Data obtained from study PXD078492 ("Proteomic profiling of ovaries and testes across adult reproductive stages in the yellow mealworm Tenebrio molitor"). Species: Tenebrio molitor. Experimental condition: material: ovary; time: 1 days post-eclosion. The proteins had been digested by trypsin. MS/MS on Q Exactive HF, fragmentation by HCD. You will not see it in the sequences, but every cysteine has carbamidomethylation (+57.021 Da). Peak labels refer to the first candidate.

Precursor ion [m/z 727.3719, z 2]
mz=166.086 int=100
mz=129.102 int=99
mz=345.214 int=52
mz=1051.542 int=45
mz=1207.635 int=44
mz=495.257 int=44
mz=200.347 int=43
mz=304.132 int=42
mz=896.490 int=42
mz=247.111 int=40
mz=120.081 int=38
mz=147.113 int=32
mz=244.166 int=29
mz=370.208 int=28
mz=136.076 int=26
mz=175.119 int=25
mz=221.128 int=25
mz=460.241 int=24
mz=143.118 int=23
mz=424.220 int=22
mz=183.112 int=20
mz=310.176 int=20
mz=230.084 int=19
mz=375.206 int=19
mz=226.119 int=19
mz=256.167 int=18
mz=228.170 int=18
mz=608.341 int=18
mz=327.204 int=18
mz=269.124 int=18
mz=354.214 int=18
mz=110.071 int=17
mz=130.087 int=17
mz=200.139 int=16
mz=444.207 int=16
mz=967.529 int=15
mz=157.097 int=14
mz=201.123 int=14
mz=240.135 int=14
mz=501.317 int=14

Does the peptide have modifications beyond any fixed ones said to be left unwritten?
Yes. To report: oxidation on M2.

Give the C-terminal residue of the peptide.
Lysine, i.e. K.

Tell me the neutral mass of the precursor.
Neutral mass = 2 × (m/z − 1.00728) = 1452.729 Da.

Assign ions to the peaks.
{"129.102": "y1-H2O+", "1051.542": "y9+", "1207.635": "y11+", "495.257": "y4+", "304.132": "b3+", "247.111": "b2+", "147.113": "y1+", "136.076": "imm Y", "424.220": "y3+", "183.112": "b2-CH4SO+", "310.176": "y2+", "608.341": "y5+", "130.087": "y1-NH3+", "444.207": "internal-SDQL", "240.135": "b3-CH4SO+"}

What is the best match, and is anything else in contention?
VM[Oxidation]GVSDQLIANYK
Confidence: 99%

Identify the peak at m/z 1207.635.
The identity of the m/z 1207.635 peak is y11+: the last 11 residues (GVSDQLIANYK), charge 1+.

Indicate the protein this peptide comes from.
Uncharacterized protein (GEV33_014427, A0A8J6H608), residues 585 to 597; number of other genes with the same peptide: 1.

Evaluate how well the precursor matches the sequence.
The error is +0.7 ppm relative to the theoretical m/z of 727.3714.

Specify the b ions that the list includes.
b2 and b3.